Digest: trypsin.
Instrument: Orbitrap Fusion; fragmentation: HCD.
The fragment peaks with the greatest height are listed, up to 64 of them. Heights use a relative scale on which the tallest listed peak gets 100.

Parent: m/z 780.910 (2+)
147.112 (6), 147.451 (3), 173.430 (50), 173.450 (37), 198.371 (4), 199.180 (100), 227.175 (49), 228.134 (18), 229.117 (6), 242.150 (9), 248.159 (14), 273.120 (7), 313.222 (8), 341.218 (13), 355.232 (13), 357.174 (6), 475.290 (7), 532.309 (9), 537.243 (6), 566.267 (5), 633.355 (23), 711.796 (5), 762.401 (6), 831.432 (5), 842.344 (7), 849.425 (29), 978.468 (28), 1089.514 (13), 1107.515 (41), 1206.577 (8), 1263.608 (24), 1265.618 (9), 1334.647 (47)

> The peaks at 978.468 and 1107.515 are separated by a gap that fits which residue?
The gap equals 129.047 and corresponds to glutamate (E), which has a residue mass of 129.043.

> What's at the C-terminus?
Lysine, i.e. K.

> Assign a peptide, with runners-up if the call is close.
* IIAGVEESETGNITK (0.99)

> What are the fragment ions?
y1 147.112
y2 248.159
y4 475.290
y5 532.309
y6 633.355
y7 762.401
y8 849.425
y9 978.468
y10 1107.515
y11 1206.577
y12 1263.608
y13 1334.647
b2 227.175
b4 355.232
y8-18 831.432
y10-18 1089.514
a2 199.180
int(NI) 228.134
int(VE) 229.117
int(IAG) 242.150
int(TGN) 273.120
int(IAGV) 341.218
int(AGVE) 357.174

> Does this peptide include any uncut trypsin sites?
No.

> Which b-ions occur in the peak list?
b2 and b4.

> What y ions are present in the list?
y1, y2, y4, y5, y6, y7, y8, y9, y10, y11, y12 and y13.